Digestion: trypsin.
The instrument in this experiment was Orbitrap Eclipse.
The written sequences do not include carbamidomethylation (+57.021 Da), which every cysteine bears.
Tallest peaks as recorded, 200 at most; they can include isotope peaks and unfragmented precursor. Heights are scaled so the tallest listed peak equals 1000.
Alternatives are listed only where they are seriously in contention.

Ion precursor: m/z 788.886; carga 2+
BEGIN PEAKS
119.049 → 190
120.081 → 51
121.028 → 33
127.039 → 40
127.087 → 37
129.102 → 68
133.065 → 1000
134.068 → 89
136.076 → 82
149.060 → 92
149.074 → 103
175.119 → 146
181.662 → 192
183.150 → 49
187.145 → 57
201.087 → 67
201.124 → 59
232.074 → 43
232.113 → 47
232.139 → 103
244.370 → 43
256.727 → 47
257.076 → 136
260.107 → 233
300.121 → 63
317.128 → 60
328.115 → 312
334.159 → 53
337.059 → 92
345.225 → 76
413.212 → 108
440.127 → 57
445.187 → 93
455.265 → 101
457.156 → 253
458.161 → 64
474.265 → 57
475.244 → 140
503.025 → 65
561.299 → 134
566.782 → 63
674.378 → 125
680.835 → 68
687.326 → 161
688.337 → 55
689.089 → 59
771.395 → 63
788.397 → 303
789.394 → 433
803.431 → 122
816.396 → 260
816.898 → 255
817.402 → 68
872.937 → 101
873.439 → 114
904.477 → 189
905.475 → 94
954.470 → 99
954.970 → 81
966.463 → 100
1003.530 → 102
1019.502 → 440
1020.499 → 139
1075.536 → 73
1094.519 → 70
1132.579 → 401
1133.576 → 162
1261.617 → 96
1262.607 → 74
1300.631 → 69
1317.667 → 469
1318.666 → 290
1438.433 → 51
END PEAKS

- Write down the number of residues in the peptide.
  It has 14 residues.

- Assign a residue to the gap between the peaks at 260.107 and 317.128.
  gap=57.021; residue=glycine (G); residue mass=57.021

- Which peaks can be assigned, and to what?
  y1 +R 175.12 | y2 +G 232.14 | y3 +L 345.23 | y4 +E 474.27 | y5 +S 561.30 | y6 +L 674.38 | y7 +E 803.43 | y8 +T 904.48 | y9 +D 1019.50 | y10 +L 1132.58 | y12 +GQ 1317.67 | b2 +MQ 260.11 | b3 +G 317.13 | b4 +Q 445.19 | y12-NH3 1300.63 | a2 232.11 | y8 isotope 905.48 | y9 isotope 1020.50 | y10 isotope 1133.58 | y12 isotope 1318.67

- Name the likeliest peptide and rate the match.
  MQGQLDTELSELGR, probability 0.99

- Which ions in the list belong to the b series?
  b2, b3 and b4.

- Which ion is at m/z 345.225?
  m/z 345.225, ion y3, the last 3 residues (LGR), charge 1+.